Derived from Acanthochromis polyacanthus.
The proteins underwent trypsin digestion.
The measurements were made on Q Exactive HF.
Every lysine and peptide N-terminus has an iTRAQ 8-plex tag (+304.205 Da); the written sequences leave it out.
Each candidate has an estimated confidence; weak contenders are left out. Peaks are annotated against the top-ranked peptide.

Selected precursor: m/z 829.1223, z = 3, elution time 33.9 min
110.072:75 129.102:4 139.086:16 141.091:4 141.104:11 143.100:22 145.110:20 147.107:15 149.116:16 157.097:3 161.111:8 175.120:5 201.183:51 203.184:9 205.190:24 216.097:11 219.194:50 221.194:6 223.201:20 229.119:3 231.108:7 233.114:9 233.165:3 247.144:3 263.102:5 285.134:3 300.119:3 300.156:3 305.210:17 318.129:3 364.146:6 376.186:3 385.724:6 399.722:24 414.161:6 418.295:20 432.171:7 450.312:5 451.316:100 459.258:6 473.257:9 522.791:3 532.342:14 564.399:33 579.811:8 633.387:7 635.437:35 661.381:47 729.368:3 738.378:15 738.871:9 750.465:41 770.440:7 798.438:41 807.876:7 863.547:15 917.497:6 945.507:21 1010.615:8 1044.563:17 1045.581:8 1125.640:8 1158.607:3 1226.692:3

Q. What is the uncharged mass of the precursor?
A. Subtract 1.00728 from the m/z and multiply the result by 3: 2484.345 Da.

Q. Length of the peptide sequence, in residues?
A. Residue count: 16.

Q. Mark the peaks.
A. imm(H) at 110.072 | int(NT) at 216.097 | int(LD) at 229.119 | int(FV) at 247.144 | int(DF) at 263.102 | int(HF) at 285.134 | int(TTD-H2O) at 300.119 | int(LDA) at 300.156 | whole tag at 305.210 | int(TTD) at 318.129 | int(TDF) at 364.146 | int(DFL) at 376.186 | b4 2+ at 399.722 | b1 at 418.295 | int(NTTD) at 432.171 | y1 at 451.316 | b5 2+ at 473.257 | b6 2+ at 522.791 | b2 at 532.342 | y2 at 564.399 | b7 2+ at 579.811 | a3 at 633.387 | y3 at 635.437 | b3 at 661.381 | b10-H2O 2+ at 729.368 | b10 2+ at 738.378 | y4 at 750.465 | a4 at 770.440 | b4 at 798.438 | y5 at 863.547 | b5 at 945.507 | y6 at 1010.615 | y7 at 1125.640 | b7 at 1158.607 | y8 at 1226.692

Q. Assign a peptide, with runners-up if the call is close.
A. LNEHFVNTTDFLDAIK, 99%

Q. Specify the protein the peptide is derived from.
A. Isocitrate dehydrogenase [NADP] (A0A3Q1G8R7), residues 428 to 443.

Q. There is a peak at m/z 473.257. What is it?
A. It is b5 2+ at m/z 473.257: the first 5 residues (LNEHF), charge 2+.